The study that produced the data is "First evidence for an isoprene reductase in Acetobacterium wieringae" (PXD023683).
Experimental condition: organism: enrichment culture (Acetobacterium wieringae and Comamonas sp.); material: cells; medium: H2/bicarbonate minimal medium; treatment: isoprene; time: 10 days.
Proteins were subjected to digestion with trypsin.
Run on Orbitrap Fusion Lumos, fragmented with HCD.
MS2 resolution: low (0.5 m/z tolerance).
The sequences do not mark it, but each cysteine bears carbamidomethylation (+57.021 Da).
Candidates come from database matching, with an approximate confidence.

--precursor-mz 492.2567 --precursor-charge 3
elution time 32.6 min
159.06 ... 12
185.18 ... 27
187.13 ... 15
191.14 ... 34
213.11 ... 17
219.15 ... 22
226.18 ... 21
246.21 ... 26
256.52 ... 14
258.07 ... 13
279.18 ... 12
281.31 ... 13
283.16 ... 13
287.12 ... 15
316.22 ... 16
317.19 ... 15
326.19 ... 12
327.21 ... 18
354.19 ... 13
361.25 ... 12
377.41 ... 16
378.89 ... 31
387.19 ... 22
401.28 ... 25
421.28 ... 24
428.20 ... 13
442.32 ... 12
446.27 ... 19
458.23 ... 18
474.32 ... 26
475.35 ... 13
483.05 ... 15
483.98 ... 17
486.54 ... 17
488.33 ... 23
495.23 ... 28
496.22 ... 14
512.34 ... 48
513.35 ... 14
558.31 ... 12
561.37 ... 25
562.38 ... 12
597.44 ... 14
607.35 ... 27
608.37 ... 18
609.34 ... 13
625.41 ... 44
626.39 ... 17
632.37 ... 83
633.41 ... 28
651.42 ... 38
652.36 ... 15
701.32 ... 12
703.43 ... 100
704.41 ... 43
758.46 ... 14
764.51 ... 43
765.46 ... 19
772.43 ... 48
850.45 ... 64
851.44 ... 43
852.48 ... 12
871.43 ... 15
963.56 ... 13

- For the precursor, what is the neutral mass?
  Neutral mass: 1473.748 Da; formula: (m/z − 1.00728) × 3.

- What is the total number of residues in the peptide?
  It has 15 residues.

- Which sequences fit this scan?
  TGAGPQIFAADEAVK
Certainty: 0.99
Other candidates: -

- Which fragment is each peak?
  246.21 = y2+ | 446.27 = y4+ | 561.37 = y5+ | 281.31 = y5++ | 632.37 = y6+ | 703.43 = y7+ | 850.45 = y8+ | 963.56 = y9+ | 159.06 = b2+ | 287.12 = b4+ | 512.34 = b6+ | 625.41 = b7+ | 772.43 = b8+ | 495.23 = b6-NH3+ | 607.35 = b7-H2O+ | 486.54 = precursor-H2O+++ | 513.35 = b6+ M+1 | 562.38 = y5+ M+1 | 626.39 = b7+ M+1 | 633.41 = y6+ M+1 | 704.41 = y7+ M+1 | 851.44 = y8+ M+1

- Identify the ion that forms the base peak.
  The peak at m/z 703.43 is the ion y7+, which here means the last 7 residues (AADEAVK), charge 1+.